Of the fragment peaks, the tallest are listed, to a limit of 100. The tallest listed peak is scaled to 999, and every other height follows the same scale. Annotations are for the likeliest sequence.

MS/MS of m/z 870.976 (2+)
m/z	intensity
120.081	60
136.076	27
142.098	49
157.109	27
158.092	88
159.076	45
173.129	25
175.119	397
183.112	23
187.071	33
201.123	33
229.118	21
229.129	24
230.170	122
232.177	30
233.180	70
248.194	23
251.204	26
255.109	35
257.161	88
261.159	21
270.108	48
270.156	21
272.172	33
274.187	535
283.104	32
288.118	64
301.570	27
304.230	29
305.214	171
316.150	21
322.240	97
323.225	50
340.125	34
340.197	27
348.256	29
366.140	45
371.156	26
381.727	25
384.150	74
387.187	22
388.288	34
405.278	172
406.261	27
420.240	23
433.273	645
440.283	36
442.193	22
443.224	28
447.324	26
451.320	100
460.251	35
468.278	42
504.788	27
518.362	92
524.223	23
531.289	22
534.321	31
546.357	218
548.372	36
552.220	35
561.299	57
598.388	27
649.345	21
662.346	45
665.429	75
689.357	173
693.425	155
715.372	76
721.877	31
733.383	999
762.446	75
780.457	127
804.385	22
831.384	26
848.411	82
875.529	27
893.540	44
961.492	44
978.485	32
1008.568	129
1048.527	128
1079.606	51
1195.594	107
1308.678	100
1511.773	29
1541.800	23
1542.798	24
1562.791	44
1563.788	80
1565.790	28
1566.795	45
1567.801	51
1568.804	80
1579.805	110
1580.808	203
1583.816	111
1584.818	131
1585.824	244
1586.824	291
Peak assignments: 175.119 (y1); 274.187 (y2); 460.251 (y4); 561.299 (y5); 662.346 (y6); 733.383 (y7); 848.411 (y8); 961.492 (y9); 1048.527 (y10); 1195.594 (y11); 1308.678 (y12); 433.273 (b1); 546.357 (b2); 693.425 (b3); 780.457 (b4); 893.540 (b5); 1008.568 (b6); 1079.606 (b7); 157.109 (y1-H2O); 158.092 (y1-NH3); 257.161 (y2-NH3); 443.224 (y4-NH3); 715.372 (y7-H2O); 831.384 (y8-NH3); 762.446 (b4-H2O); 875.529 (b5-H2O); 405.278 (a1); 518.362 (a2); 665.429 (a3); 159.076 (int TG); 173.129 (int SI-CO); 183.112 (int SI-H2O); 187.071 (int DA); 201.123 (int SI); 229.118 (int ID); 261.159 (int LF); 270.108 (int DAT-H2O); 288.118 (int DAT); 316.150 (int SID); 387.187 (int SIDA); 120.081 (Imm-F); 305.214 (tag ion)
Sequence: (+304.21)-QLFSIDATTGEVR
Confidence: high, 99%
PTMs: a TMTpro tag on the N-terminus | Molecular formula: C70[13C]7H126N18[15N]2O25 | Theoretical neutral mass: 1739.9379 Da | Explained intensity: 62% | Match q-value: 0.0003 | Protein match: Cadherin-related neuronal receptor c2 (Pcdhac2, Q767H7) | Location: 305-317 | Organism: Rattus norvegicus

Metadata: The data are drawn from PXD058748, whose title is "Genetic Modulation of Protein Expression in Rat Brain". The sample under study is from Rattus norvegicus. Recorded for this sample: material: whole brain. The digest was prepared with trypsin. Mass spectrometer: Orbitrap Fusion. Fragmentation method: HCD.